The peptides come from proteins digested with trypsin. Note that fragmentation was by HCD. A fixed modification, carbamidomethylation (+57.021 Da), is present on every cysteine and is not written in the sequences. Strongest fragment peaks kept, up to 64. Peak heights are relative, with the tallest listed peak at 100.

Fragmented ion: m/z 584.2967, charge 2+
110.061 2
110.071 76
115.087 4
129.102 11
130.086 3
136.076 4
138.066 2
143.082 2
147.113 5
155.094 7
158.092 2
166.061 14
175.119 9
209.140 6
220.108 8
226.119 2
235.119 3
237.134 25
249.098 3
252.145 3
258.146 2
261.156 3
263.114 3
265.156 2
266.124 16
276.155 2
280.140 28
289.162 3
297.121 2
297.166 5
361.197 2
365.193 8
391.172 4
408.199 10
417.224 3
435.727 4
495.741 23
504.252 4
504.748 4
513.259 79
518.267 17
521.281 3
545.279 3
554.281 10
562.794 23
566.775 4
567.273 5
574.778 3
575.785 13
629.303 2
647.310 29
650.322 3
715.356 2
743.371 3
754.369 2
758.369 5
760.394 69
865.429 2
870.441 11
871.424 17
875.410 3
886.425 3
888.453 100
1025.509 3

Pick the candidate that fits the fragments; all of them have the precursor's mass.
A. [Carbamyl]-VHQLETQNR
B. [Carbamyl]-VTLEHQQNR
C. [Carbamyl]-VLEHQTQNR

A, [Carbamyl]-VHQLETQNR. Matched b and y ion counts: 14 for A, 7 for B and 8 for C.

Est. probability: 0.85
Peaks accounted for:
175.119  y1
289.162  y2
417.224  y3
518.267  y4
647.310  y5
760.394  y6
888.453  y7
1025.509  y8
513.259  y8(2+)
143.082  b1
280.140  b2
408.199  b3
521.281  b4
650.322  b5
158.092  y1-NH3
629.303  y5-H2O
743.371  y6-NH3
870.441  y7-H2O
871.424  y7-NH3
435.727  y7-H2O(2+)
504.748  y8-NH3(2+)
391.172  b3-NH3
504.252  b4-NH3
115.087  a1
252.145  a2
575.785  precursor-NH3(2+)
266.124  int HQ
110.071  immonium H